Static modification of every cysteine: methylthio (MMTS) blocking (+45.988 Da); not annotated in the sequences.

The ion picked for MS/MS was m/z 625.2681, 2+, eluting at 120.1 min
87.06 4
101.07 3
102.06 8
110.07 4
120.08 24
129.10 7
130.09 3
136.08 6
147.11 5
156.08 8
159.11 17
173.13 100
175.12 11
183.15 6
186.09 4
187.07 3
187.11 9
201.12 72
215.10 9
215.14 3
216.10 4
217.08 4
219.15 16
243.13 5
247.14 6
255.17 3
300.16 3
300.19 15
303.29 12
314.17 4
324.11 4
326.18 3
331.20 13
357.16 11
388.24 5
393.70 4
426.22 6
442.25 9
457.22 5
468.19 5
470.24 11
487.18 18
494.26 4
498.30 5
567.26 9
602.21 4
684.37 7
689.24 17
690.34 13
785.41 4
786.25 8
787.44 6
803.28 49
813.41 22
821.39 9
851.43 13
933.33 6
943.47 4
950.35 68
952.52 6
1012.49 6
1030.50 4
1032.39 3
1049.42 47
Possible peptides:
#1 SIVFNSDYCR 99%
Monoisotopic mass: 1248.5267 Da
Mass error: -4.1 ppm
Matched intensity: 61%
Backbone bonds with an ion: 8 of 9
Source protein: Retrotransposon-derived protein PEG10 (Peg10, Q7TN75)
Protein's organism: Mus musculus
Measured neutral mass: 1248.522 Da
Order not fixed by the main ion series: S1-I2
Fragment matches: imm N = 87.06 | imm F = 120.08 | imm Y = 136.08 | a2 = 173.13 | y1 = 175.12 | b2 = 201.12 | internal-VF-CO = 219.15 | internal-VF = 247.14 | b3 = 300.19 | y2 = 324.11 | y3 = 487.18 | y4 = 602.21 | y5 = 689.24 | y6-NH3 = 786.25 | y6 = 803.28 | y7-NH3 = 933.33 | y7 = 950.35 | y8-NH3 = 1032.39 | y8 = 1049.42
Probable second peptide in the scan: ADIEMPFDPSK, charge 2, m/z 625.30; its peaks: y1 = 147.11 | b2 = 187.07 | b3 = 300.16 | y3 = 331.20 | y6 = 690.34 | y7 = 821.39

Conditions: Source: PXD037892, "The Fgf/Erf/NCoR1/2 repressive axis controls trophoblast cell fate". Derived from Mus musculus. Recorded for this sample: strain: TSGFP trophoblast stem cell line; material: trophoblast stem cells; genotype: Tbl1x-3xFlag overexpression; treatment: PD0325901; dose: 3 µM; extract: anti-FLAG co-immunoprecipitation of nuclear extract, on-bead digest; method: Q Exactive HF. The proteins underwent trypsin digestion. MS/MS fragmentation: HCD.